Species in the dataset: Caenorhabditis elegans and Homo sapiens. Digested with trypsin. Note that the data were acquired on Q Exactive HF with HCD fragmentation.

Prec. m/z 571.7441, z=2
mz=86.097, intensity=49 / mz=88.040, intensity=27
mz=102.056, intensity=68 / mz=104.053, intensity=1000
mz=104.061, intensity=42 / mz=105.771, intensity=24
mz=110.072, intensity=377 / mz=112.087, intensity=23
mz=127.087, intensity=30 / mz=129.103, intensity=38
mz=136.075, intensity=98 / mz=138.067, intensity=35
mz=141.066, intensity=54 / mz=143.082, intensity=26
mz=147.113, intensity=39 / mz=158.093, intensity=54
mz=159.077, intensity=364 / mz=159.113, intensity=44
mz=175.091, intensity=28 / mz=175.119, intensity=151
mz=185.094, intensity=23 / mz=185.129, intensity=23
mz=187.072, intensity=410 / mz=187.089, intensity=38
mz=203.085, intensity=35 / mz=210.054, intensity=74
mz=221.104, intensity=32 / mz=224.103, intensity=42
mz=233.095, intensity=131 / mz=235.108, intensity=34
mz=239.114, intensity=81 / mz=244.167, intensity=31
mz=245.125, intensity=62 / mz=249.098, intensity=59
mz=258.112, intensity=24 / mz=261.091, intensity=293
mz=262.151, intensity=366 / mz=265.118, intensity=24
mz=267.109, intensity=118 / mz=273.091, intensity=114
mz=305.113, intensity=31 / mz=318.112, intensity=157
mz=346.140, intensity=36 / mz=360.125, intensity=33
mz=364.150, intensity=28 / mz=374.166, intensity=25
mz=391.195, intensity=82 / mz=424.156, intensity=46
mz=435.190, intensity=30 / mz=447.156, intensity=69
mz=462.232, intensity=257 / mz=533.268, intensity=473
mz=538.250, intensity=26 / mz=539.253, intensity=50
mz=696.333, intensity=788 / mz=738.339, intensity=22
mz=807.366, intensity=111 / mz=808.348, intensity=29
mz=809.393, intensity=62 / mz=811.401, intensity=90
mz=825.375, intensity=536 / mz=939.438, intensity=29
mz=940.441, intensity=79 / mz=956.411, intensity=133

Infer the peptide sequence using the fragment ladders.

The neutral mass calculated from the precursor m/z 571.7441 and charge 2+ is 1141.474 Da.

Series: y; read from: C-terminus; start: water plus a proton (19.018):
y1 175.119: +156.101 = R
y2 262.151: +87.032 = S
y3 391.195: +129.044 = E
y4 462.232: +71.037 = A
y5 533.268: +71.036 = A
y6 696.333: +163.065 = Y
y7 825.375: +129.042 = E
y8 956.411: +131.036 = M
Beyond the last y ion, up to the whole peptide (MH+): 186.07 = maybe W, or A + D, or E + G; order not shown

We read the b series from the N-terminus, starting from a proton (1.007):
b? 187.072: +186.065 = maybe W, or A + D, or E + G; order not shown
b? 318.112: +131.040 = M
b? 447.156: +129.044 = E

What the steps support is (186.065 Da)MEYAAESR; they leave the rest open.

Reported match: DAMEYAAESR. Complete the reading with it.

186.065 Da is DA, whose residues add up to 186.064.
The whole peptide comes to 1141.471 Da, against 1141.474 measured.

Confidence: confident
Marked peaks: 88.040 -> a1, 102.056 -> immonium E, 104.053 -> immonium M, 112.087 -> immonium R-NH3, 136.075 -> immonium Y, 143.082 -> internal AA, 158.093 -> y1-NH3, 159.077 -> a2, 175.091 -> internal AM-CO, 175.119 -> y1, 187.072 -> b2, 203.085 -> internal AM, 233.095 -> internal ME-CO, 235.108 -> internal YA, 245.125 -> y2-NH3, 261.091 -> internal ME, 262.151 -> y2, 318.112 -> b3, 346.140 -> internal EYA-H2O, 364.150 -> internal EYA, 374.166 -> y3-NH3, 391.195 -> y3, 424.156 -> internal MEY, 435.190 -> internal EYAA, 447.156 -> b4, 462.232 -> y4, 533.268 -> y5, 696.333 -> y6, 807.366 -> y7-H2O, 808.348 -> y7-NH3, 825.375 -> y7, 956.411 -> y8